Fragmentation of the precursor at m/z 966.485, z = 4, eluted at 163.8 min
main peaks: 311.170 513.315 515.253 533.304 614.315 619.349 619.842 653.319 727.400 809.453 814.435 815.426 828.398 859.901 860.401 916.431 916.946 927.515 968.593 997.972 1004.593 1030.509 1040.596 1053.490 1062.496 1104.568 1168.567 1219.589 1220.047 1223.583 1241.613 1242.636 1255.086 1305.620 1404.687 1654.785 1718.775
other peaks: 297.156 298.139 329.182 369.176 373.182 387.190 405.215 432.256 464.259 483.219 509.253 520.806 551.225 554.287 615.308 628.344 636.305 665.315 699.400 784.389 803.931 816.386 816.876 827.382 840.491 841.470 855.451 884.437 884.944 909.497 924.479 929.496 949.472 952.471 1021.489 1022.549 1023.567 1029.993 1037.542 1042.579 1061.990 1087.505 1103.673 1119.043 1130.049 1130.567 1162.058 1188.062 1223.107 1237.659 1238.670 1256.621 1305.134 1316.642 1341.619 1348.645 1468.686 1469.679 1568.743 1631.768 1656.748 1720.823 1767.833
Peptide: TVIKQEDLIQSVADSLQYISYYHPM[+15.9949]DYITSLGR
Chance of being right: 95%
Not ruled out: -
Modified residues: oxidation on M25
Elemental formula: C173H268N42O56S
Calculated mass: 3861.9135 Da
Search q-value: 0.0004
From protein: Fumarate hydratase class I (fumA, Q1LL24)
Organism: Cupriavidus metallidurans
Cleavage: one end was not made by the enzyme
Residues the ladder does not order: T1-E6, Q10-S11, S15-L16, P24-M25, Y27-I28, S30-R33
Peak annotations:
* 311.170 = int(IQS-H2O)
* 329.182 = int(IQS)
* 387.190 = int(ADSL)
* 405.215 = int(LQY)
* 432.256 = y4
* 464.259 = b8^2
* 520.806 = b9^2
* 533.304 = y5
* 551.225 = int(SYYH)
* 619.349 = b11-H2O^2
* 619.842 = b11-NH3^2
* 628.344 = b11^2
* 653.319 = y11^2
* 699.400 = b6
* 809.453 = y7
* 814.435 = b7
* 816.386 = y13^2
* 859.901 = y14^2
* 860.401 = y14^2 isotope
* 884.437 = y15-CH4SO^2
* 884.944 = y15-CH4SO^2 isotope
* 909.497 = b8-H2O
* 916.431 = y15^2
* 924.479 = y8
* 927.515 = b8
* 997.972 = y16^2
* 1023.567 = b9-NH3
* 1029.993 = y17-CH4SO^2
* 1040.596 = b9
* 1053.490 = y9-H2O
* 1061.990 = y17^2
* 1062.496 = y17^2 isotope
* 1104.568 = y10-CH4SO
* 1162.058 = y19^2
* 1168.567 = y10
* 1219.589 = y20^2
* 1237.659 = b11-H2O
* 1238.670 = b11-NH3
* 1255.086 = y21^2
* 1305.620 = y11
* 1404.687 = y12-CH4SO
* 1468.686 = y12
* 1469.679 = y12 isotope
* 1631.768 = y13
* 1654.785 = y14-CH4SO
* 1718.775 = y14

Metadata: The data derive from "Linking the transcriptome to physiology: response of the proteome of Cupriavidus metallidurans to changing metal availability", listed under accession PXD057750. The analysed material came from Cupriavidus metallidurans CH34. Conditions of this sample: medium: Tris-buffered mineral salt medium with sodium gluconate. Digestion of the proteins employed trypsin. Acquisition details: instrument Orbitrap Exploris 480, fragmentation HCD.